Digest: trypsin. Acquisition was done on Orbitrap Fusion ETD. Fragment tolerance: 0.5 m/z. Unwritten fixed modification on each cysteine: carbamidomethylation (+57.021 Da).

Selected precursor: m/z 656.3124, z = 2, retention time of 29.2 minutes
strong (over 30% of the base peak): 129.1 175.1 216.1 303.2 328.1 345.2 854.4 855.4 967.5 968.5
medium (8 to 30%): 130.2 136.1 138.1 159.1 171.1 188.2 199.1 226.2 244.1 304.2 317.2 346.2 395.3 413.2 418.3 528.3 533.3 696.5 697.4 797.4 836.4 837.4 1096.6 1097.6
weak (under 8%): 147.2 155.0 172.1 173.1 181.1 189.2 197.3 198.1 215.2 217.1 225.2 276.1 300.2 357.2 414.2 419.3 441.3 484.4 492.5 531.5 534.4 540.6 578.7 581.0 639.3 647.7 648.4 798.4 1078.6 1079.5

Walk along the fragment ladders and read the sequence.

The precursor sits at m/z 656.3124 with charge 2+, so the neutral mass is 1310.610 Da.

We read the y series from the C-terminus, starting from water plus a proton (19.018):
y1 175.1: +156.1 = R
y2 303.2: +128.1 = K/Q
y3 418.3: +115.1 = D
y4 533.3: +115.0 = D
y5 696.5: +163.2 = Y
y6 797.4: +100.9 = T
y7 854.4: +57.0 = G
y8 967.5: +113.1 = L/I
y9 1096.6: +129.1 = E
Delta mass, final y ion to intact peptide (MH+): 215.0 = possibly K/Q + S, or N + T

Beginning at a proton (1.007), read the b ions from the N-terminus:
b2 216.1: +215.1 = possibly K/Q + S, or N + T
b3 345.2: +129.1 = E

Combined: <215.1>ELGTYDD(K/Q)R. These steps give only the mass of each gap. Read L as L or I.

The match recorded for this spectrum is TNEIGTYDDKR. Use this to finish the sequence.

TN accounts for the 215.1 gap (calc. 215.091).
Peptide mass: 1310.610 Da (calculated).

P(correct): 99%
Fragment assignments:
| m/z | ion |
|---|---|
| 136.1 | immonium Y |
| 175.1 | y1 |
| 188.2 | a2 |
| 198.1 | b2-H2O |
| 199.1 | b2-NH3 |
| 216.1 | b2 |
| 303.2 | y2 |
| 317.2 | a3 |
| 328.1 | b3-NH3 |
| 345.2 | b3 |
| 418.3 | y3 |
| 419.3 | y3 13C |
| 441.3 | b4-NH3 |
| 484.4 | y8++ |
| 533.3 | y4 |
| 696.5 | y5 |
| 697.4 | y5 13C |
| 797.4 | y6 |
| 798.4 | y6 13C |
| 836.4 | y7-H2O |
| 854.4 | y7 |
| 855.4 | y7 13C |
| 967.5 | y8 |
| 968.5 | y8 13C |
| 1078.6 | y9-H2O |
| 1079.5 | y9-NH3 |
| 1096.6 | y9 |
| 1097.6 | y9 13C |